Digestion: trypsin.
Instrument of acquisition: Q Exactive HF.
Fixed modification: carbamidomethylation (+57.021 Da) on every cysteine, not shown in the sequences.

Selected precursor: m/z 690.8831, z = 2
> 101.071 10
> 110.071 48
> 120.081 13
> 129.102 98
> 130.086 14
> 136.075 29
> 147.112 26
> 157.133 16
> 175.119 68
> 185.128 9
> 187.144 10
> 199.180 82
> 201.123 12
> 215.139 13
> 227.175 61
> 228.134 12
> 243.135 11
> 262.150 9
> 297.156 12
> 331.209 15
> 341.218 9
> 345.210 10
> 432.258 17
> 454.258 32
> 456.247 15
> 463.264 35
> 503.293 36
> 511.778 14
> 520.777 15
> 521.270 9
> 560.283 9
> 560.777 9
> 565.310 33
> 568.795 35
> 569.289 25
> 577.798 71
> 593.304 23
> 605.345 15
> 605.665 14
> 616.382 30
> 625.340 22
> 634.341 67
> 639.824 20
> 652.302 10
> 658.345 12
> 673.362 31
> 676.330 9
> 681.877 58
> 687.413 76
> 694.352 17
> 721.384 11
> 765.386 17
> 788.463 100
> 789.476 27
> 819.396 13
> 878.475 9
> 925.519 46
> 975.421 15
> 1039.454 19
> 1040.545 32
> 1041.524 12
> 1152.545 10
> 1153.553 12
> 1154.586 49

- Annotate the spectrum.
  y1 +R (175.119), y3 +GV (331.209), y4 +T (432.258), y5 +A (503.293), y6 +L (616.382), y7 +A (687.413), y8 +T (788.463), y9 +H (925.519), y9++ (463.264), y10 +D (1040.545), y10++ (520.777), y11 +N (1154.586), y11++ (577.798), y12++ +L (634.341), b2 +IL (227.175), b3 +N (341.218), b4 +D (456.247), b5 +H (593.304), b6 +T (694.352), b7 +A (765.386), b8 +L (878.475), y9-H2O++ (454.258), y11-H2O++ (568.795), y11-NH3++ (569.289), y12-H2O++ (625.340), a2 (199.180), a5 (565.310), precursor-H2O++ (681.877), internal AL-CO (157.133), internal AL (185.128), internal LN (228.134), imm H (110.071)

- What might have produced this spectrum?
  ILNDHTALATGVR, probability 99%

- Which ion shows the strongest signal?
  The signal at m/z 788.463 is annotated y8: the last 8 residues (TALATGVR), charge 1+.

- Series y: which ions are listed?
  y1, y3, y4, y5, y6, y7, y8, y9, y10, y11 and y12.

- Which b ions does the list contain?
  b2, b3, b4, b5, b6, b7 and b8.

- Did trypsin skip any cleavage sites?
  Zero missed sites.